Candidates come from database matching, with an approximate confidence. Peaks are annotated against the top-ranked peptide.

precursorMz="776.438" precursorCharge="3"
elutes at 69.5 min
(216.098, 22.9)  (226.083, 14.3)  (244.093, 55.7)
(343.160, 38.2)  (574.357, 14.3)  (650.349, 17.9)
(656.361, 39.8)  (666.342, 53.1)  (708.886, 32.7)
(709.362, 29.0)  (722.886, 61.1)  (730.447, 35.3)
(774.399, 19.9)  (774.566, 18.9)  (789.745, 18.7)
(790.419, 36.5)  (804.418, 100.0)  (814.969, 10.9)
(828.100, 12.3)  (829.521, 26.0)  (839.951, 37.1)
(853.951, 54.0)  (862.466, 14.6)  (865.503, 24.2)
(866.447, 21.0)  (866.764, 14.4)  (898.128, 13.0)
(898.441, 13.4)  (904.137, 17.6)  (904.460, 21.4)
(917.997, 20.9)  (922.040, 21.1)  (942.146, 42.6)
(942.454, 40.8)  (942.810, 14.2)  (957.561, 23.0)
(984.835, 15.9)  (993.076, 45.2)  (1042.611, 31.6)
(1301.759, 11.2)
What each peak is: {"574.357": "y5", "730.447": "y7 +GV", "829.521": "y8 +V", "1301.759": "y12", "814.969": "y16++", "865.503": "y17++ +T", "922.040": "y18++ +L", "957.561": "y19++ +A", "993.076": "y20++ +A", "1042.611": "y21++ +V", "244.093": "b2 +NE", "343.160": "b3 +V", "226.083": "b2-H2O", "216.098": "a2"}
Ranked matches:
1. NEVAALTAAGKEVMIVGVGEKIK | 90%
Bonds covered: 10 of 22
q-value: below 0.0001
Source protein: ATP synthase F(1) complex subunit gamma, mitochondrial (Atp5f1c, Q91VR2)
Species: Mus musculus
Order not shown by the fragments: N1-E2, A8-K11, E12-I15, G17-V18, G19-K23

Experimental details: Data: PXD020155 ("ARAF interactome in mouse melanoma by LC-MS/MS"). Taxon: Mus musculus. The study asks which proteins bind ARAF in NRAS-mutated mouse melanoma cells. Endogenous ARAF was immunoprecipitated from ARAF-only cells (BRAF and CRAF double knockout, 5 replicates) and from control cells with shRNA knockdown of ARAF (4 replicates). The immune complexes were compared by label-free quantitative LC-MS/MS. Sample details: strain: NRAS-mutated mouse melanoma cells; material: cultured melanoma cells; medium: HAM F-12 with 10% fetal bovine serum; extract: anti-ARAF immunoprecipitation, on-bead tryptic digest. Peptides were generated by digestion with trypsin. Data were collected with HCD fragmentation on Q Exactive HF-X.